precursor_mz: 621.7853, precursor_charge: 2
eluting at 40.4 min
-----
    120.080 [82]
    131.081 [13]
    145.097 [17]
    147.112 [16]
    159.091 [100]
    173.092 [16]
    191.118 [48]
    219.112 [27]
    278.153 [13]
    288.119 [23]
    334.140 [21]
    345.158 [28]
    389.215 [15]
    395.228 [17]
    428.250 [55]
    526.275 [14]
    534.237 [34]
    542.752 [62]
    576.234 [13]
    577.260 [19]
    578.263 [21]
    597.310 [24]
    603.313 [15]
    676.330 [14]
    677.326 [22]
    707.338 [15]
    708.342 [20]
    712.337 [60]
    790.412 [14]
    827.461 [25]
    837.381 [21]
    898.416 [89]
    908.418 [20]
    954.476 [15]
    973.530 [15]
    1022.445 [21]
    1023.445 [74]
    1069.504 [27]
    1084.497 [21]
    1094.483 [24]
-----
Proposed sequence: SAWWDAHNAGK (confidence 0.99)
Mass error: -1.4 ppm
Explained intensity: 42%
Bonds covered: 8 of 10
Termini: one end was not made by the enzyme
Assigned peaks:
ion	m/z
a2	131.081
y1	147.112
imm(W)	159.091
b3	345.158
y4	389.215
y5	526.275
y9-NH3(2+)	534.237
y9(2+)	542.752
y10(2+)	578.263
y6	597.310
y7	712.337
y8	898.416
y9	1084.497

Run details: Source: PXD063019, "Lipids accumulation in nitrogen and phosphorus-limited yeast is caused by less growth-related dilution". Species listed for the study: Yarrowia lipolytica and Rhodotorula toruloides. The sample: strain: IFO0880; material: cells; method: label-free data-dependent acquisition, Orbitrap Fusion Lumos. Proteolysis was carried out with trypsin. For these spectra the fragmentation method was HCD.